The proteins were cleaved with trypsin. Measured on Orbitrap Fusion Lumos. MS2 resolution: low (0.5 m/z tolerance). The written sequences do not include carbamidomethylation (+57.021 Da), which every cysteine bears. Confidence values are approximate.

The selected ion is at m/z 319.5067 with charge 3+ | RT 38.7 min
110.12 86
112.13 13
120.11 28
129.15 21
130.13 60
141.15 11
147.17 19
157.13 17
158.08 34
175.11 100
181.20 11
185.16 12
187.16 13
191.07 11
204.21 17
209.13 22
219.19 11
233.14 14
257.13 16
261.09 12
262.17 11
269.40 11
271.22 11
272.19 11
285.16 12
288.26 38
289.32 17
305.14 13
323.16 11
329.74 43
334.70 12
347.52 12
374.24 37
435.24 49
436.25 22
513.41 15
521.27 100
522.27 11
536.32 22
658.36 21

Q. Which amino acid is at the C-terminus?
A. Arginine, written R.

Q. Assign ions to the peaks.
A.
- 175.11: y1+ +R
- 374.24: y3+ +AQ
- 521.27: y4+ +F
- 261.09: y4++
- 658.36: y5+ +H
- 329.74: y5++
- 157.13: y1-H2O+
- 158.08: y1-NH3+
- 285.16: y2-H2O+
- 271.22: a3+
- 110.12: imm(H)
- 120.11: imm(F)
- 522.27: y4+ iso1

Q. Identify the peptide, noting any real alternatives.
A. INAHFAQR - confident

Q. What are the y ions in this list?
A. y1, y3, y4 and y5.

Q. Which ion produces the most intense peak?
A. At m/z 175.11 the ion is y1+, which denotes the last residue (R), charge 1+.